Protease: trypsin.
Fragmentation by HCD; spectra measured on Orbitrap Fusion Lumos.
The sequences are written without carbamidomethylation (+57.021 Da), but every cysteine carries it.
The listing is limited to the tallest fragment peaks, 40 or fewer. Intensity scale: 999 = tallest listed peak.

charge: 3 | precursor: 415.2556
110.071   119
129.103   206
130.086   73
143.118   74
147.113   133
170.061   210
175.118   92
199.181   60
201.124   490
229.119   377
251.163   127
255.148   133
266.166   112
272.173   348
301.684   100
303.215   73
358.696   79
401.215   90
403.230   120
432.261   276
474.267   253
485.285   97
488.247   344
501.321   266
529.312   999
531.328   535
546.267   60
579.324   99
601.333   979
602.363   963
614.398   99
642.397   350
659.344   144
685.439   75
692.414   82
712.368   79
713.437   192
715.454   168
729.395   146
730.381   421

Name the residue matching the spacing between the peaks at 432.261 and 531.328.
Between the peaks lies a gap of 99.067, matching valine (V), for which the residue mass is 99.068.

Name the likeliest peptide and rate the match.
TRGTLLAVERK
Confidence in the match: 99%

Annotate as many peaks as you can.
529.31 = b5, 602.36 = y5, 531.33 = y4, 201.12 = internal VE-CO, 229.12 = internal VE, 642.40 = b6, 432.26 = y3, 129.10 = y1-H2O, 713.44 = b7, 715.45 = y6, 147.11 = y1, 266.17 = y4^2, 301.68 = y5^2, 614.40 = a6, 485.29 = y9-NH3^2, 685.44 = a7, 130.09 = y1-NH3, 303.22 = y2

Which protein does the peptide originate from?
Thrombospondin-1 (Thbs1, P35441), residues 100 to 110.

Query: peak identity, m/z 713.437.
mz=713.437; ion=b7; description=the first 7 residues (TRGTLLA), charge 1+

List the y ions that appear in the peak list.
y1, y2, y3, y4, y5 and y6.

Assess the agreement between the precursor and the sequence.
Calc. m/z 415.2542, error +3.3 ppm.